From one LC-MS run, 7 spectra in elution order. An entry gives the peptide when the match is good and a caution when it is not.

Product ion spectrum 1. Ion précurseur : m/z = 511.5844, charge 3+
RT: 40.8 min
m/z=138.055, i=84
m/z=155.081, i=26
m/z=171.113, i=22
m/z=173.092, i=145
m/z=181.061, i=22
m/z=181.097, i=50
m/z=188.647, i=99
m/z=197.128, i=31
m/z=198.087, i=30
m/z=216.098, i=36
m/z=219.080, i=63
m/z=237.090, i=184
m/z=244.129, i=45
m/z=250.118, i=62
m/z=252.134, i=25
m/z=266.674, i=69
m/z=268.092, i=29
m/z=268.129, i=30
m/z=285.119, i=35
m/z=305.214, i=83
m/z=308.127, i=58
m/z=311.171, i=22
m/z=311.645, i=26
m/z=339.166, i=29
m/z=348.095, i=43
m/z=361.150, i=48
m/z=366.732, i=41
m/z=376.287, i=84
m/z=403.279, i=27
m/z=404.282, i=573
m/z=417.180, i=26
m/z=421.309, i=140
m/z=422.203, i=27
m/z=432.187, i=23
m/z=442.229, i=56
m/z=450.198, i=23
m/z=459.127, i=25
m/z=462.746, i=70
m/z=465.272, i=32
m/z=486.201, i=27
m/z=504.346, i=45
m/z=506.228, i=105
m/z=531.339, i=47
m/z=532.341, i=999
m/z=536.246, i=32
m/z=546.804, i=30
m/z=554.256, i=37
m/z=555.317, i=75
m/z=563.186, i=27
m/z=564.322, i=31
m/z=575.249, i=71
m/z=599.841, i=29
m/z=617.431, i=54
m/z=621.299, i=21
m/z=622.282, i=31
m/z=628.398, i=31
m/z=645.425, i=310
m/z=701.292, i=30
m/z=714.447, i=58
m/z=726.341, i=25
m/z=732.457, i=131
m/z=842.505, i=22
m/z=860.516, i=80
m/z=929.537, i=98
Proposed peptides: {"[TMTpro]-VQISQS[Phospho]PTAM[Oxidation]A": 0.99}
Monoisotopic mass: 1531.7278 Da
Matched intensity: 68%
Peak identities: 173.092: y2-CH4SO | 198.087: internal SQ-H2O | 216.098: internal SQ | 219.080: y2-H2O | 237.090: y2 | 244.129: y3-CH4SO | 305.214: whole tag | 308.127: y3 | 376.287: a1 | 404.282: b1 | 417.180: internal PTAM[Oxidation] | 442.229: y5-CH4SO | 504.346: a2 | 506.228: y5 | 532.341: b2 | 575.249: y6-H3PO4 | 617.431: a3 | 628.398: b3-NH3 | 645.425: b3 | 714.447: b4-H2O | 732.457: b4 | 842.505: b5-H2O | 860.516: b5 | 929.537: b6-H3PO4

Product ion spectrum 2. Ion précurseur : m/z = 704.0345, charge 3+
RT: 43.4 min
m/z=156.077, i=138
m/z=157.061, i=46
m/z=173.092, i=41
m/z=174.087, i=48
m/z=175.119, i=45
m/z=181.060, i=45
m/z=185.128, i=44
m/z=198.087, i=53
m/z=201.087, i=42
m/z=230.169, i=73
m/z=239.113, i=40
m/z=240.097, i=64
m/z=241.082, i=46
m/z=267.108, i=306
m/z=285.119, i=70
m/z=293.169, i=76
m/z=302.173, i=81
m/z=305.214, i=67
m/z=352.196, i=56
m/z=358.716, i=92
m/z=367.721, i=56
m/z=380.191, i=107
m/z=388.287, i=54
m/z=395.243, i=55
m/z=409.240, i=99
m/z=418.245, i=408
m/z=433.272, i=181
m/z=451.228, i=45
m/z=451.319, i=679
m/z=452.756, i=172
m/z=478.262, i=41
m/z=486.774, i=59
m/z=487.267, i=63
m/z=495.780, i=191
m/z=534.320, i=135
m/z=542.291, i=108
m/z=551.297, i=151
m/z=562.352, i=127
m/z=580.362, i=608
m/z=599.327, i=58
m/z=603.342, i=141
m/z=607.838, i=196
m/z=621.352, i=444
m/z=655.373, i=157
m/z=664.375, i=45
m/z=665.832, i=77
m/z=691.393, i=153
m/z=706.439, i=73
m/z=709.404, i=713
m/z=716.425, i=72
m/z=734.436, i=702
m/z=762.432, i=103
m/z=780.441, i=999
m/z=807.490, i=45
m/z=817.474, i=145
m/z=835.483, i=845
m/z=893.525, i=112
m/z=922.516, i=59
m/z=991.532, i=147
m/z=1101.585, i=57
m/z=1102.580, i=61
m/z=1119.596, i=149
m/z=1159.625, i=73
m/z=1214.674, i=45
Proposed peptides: {"[TMTpro]-QTSLTSS[Phospho]QLAEEK[TMTpro]": 0.80, "[TMTpro]-QTSLTS[Phospho]SQLAEEK[TMTpro]": 0.20}
Peak identities, assuming the first: 173.092: internal AE-CO | 185.128: internal LA | 201.087: internal AE | 302.173: internal TSL | 305.214: whole tag | 433.272: b1 | 451.319: y1 | 534.320: b2 | 562.352: y2-H2O | 580.362: y2 | 603.342: b3-H2O | 621.352: b3 | 691.393: y3-H2O | 706.439: a4 | 709.404: y3 | 716.425: b4-H2O | 734.436: b4 | 762.432: y4-H2O | 780.441: y4 | 807.490: a5 | 817.474: b5-H2O | 835.483: b5 | 893.525: y5 | 922.516: b6 | 991.532: b7-H3PO4 | 1119.596: b8-H3PO4

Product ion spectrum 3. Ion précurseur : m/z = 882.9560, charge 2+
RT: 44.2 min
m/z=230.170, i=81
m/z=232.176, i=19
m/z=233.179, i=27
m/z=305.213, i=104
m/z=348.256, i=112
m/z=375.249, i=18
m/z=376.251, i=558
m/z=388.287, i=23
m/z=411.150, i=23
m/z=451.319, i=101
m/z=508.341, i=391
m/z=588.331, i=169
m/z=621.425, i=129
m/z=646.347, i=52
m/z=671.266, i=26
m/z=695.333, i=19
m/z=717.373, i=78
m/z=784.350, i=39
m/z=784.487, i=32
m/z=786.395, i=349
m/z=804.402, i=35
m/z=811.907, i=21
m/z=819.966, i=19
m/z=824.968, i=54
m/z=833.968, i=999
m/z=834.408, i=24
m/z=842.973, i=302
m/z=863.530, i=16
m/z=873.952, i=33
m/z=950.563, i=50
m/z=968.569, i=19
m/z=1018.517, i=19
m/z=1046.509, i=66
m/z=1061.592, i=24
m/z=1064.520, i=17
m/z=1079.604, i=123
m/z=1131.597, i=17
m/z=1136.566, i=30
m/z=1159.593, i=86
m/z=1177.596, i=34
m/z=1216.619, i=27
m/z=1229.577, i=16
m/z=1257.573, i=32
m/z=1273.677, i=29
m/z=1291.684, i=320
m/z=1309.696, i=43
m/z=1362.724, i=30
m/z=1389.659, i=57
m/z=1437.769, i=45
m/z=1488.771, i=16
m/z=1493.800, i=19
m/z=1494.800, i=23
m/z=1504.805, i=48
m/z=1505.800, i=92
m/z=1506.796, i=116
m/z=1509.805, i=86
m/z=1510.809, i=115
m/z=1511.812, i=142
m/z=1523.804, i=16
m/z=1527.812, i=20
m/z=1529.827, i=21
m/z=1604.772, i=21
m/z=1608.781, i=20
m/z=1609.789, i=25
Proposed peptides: {"[TMTpro]-APDES[Phospho]PYIGK[TMTpro]": 0.99}
Monoisotopic mass: 1763.8992 Da
Matched intensity: 68%
Peak identities: 305.213: whole tag | 348.256: a1 | 376.251: b1 | 451.319: y1 | 508.341: y2 | 588.331: b3 | 621.425: y3 | 646.347: y9-H3PO4²⁺ | 695.333: y9²⁺ | 717.373: b4 | 784.487: y4 | 786.395: b5-H3PO4 | 833.968: p-H3PO4²⁺ | 873.952: p-H2O²⁺ | 950.563: y6-H3PO4 | 1046.509: b7-H3PO4 | 1079.604: y7-H3PO4 | 1159.593: b8-H3PO4 | 1216.619: b9-H3PO4 | 1229.577: a8 | 1257.573: b8 | 1291.684: y9-H3PO4 | 1389.659: y9

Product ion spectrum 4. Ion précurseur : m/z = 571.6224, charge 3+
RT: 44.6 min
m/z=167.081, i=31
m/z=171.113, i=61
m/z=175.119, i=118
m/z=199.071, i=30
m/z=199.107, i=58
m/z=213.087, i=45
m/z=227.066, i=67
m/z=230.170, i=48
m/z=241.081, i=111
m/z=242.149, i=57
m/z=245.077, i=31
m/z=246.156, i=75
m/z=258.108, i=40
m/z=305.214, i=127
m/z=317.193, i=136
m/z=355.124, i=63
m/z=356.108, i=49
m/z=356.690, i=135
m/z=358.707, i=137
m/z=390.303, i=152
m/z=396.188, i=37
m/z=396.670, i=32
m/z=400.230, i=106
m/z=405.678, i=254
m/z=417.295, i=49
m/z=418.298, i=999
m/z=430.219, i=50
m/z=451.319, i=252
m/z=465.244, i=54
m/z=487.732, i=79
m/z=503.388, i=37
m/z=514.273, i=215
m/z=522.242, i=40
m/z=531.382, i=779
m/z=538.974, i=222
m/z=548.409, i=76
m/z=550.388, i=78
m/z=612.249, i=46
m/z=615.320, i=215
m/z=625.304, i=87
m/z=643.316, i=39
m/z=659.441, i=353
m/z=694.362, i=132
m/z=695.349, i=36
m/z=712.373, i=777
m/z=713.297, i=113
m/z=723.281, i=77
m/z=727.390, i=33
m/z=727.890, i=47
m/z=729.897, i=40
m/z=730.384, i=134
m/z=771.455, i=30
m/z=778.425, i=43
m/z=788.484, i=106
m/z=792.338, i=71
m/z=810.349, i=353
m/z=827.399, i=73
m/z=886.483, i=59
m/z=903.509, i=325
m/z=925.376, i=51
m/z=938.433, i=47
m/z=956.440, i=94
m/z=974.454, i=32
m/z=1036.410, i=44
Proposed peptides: {"[TMTpro]-ILQEDPTNT[Phospho]AAR": 0.99}
Monoisotopic mass: 1711.8467 Da
Matched intensity: 74%
Peak identities: 171.113: internal PT-CO | 175.119: y1 | 199.107: internal PT | 213.087: internal DP | 227.066: internal ED-H2O | 242.149: internal LQ | 245.077: internal ED | 246.156: y2 | 258.108: internal QE | 305.214: whole tag | 317.193: y3 | 356.690: y7-H3PO4²⁺ | 390.303: a1 | 396.670: y7-H2O²⁺ | 400.230: y4-H3PO4 | 405.678: y7²⁺ | 418.298: b1 | 503.388: a2 | 514.273: y5-H3PO4 | 531.382: b2 | 612.249: y5 | 615.320: y6-H3PO4 | 659.441: b3 | 712.373: y7-H3PO4 | 713.297: y6 | 771.455: b4-NH3 | 788.484: b4 | 792.338: y7-H2O | 810.349: y7 | 827.399: y8-H3PO4 | 886.483: b5-NH3 | 903.509: b5 | 925.376: y8 | 956.440: y9-H3PO4 | 1036.410: y9-H2O

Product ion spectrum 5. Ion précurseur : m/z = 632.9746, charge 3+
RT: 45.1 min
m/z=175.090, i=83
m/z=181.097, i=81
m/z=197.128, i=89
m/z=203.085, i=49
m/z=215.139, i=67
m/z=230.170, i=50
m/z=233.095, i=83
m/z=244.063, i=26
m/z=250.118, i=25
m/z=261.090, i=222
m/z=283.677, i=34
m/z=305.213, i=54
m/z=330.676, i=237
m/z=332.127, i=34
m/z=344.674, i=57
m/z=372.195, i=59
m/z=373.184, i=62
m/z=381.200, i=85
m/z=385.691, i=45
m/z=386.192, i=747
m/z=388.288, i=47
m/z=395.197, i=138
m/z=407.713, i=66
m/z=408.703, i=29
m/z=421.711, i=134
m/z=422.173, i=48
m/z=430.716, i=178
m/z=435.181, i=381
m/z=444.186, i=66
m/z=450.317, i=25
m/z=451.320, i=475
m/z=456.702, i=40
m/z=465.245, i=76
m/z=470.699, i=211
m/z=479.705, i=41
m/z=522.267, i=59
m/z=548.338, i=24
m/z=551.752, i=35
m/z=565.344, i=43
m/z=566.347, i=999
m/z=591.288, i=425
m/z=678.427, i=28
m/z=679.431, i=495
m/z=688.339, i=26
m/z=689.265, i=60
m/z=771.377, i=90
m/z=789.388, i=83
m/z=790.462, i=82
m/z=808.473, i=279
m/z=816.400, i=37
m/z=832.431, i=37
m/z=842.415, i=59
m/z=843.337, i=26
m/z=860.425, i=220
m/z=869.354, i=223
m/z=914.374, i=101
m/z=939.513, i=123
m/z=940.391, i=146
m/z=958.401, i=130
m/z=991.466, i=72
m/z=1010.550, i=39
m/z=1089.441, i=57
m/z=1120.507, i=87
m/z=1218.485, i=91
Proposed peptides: {"[TMTpro]-C[Carbamidomethyl]GS[Phospho]PTAMEIDK[TMTpro]": 0.99}
Monoisotopic mass: 1895.9019 Da
Matched intensity: 58%
Peak identities: 175.090: internal AM-CO | 203.085: internal AM | 233.095: internal ME-CO | 261.090: internal ME | 283.677: y2²⁺ | 305.213: whole tag | 332.127: internal AME | 451.320: y1 | 465.245: b1 | 522.267: b2 | 548.338: y2-H2O | 566.347: y2 | 591.288: b3-H3PO4 | 679.431: y3 | 689.265: b3 | 789.388: b5-H3PO4 | 790.462: y4-H2O | 808.473: y4 | 860.425: b6-H3PO4 | 869.354: b5-H2O | 939.513: y5 | 940.391: b6-H2O | 958.401: b6 | 991.466: b7-H3PO4 | 1010.550: y6 | 1089.441: b7 | 1120.507: b8-H3PO4 | 1218.485: b8

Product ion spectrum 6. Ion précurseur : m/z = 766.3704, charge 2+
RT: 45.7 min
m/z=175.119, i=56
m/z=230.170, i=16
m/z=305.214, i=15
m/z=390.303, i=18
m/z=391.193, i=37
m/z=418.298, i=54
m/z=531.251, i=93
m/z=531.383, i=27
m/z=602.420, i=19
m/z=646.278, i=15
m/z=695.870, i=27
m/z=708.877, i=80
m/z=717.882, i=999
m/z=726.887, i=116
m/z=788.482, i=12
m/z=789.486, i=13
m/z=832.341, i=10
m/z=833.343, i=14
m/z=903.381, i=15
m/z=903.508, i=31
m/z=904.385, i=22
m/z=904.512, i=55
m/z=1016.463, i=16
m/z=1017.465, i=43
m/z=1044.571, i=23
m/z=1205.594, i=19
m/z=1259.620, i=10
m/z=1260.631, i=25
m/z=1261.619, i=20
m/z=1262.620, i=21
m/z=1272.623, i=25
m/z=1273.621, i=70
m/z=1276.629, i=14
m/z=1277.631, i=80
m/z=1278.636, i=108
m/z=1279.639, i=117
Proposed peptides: {"[TMTpro]-LLAGEDGT[Phospho]SER": 0.90, "[TMTpro]-LLAGEDGTS[Phospho]ER": 0.05}
Monoisotopic mass: 1530.7252 Da
Matched intensity: 18%
Peak identities, assuming the first: 175.119: y1 | 305.214: whole tag | 390.303: a1 | 391.193: y3 | 418.298: b1 | 531.251: y5-H3PO4 | 531.383: b2 | 602.420: b3 | 646.278: y6-H3PO4 | 788.482: b5 | 832.341: y8-H3PO4 | 903.381: y9-H3PO4 | 903.508: b6 | 1016.463: y10-H3PO4

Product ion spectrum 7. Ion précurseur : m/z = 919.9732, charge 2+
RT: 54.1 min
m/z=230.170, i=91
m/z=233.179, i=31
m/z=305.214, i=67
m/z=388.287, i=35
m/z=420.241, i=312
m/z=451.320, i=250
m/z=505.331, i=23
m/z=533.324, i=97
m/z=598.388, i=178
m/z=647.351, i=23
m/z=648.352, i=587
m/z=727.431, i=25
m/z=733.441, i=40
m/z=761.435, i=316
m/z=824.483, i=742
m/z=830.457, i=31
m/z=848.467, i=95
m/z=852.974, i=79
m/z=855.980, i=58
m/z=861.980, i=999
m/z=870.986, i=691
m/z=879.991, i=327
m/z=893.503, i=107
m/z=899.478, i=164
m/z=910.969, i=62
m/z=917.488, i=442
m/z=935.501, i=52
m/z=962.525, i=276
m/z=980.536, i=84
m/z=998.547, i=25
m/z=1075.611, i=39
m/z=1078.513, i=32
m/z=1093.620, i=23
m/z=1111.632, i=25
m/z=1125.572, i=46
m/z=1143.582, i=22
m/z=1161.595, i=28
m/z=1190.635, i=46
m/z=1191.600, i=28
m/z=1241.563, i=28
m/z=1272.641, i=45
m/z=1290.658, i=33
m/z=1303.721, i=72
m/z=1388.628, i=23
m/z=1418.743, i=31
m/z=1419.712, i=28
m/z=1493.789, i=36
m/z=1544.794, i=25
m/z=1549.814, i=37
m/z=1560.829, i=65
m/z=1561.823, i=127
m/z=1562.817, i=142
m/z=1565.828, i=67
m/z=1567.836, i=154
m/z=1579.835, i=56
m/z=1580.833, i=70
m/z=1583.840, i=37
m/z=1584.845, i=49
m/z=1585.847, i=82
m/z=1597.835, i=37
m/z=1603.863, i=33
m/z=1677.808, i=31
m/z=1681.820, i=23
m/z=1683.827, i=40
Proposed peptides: {"[TMTpro]-DIDISS[Phospho]PEFK[TMTpro]": 0.99}
Monoisotopic mass: 1837.9360 Da
Matched intensity: 55%
Peak identities: 305.214: whole tag | 420.241: b1 | 451.320: y1 | 505.331: a2 | 533.324: b2 | 598.388: y2 | 648.352: b3 | 727.431: y3 | 733.441: a4 | 761.435: b4 | 824.483: y4 | 830.457: b5-H2O | 848.467: b5 | 870.986: p-H3PO4²⁺ | 893.503: y5-H3PO4 | 910.969: p-H2O²⁺ | 917.488: b6-H3PO4 | 980.536: y6-H3PO4 | 1078.513: y6 | 1093.620: y7-H3PO4 | 1143.582: b8-H3PO4 | 1191.600: y7 | 1241.563: b8 | 1290.658: b9-H3PO4 | 1388.628: b9 | 1419.712: y9

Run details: Sample species: Homo sapiens. Sample conditions: run type: fraction series; extract: Fe-NTA phosphopeptide enrichment; fraction: 4. Digest: trypsin. The instrument was Orbitrap Ascend, and the fragmentation method was HCD.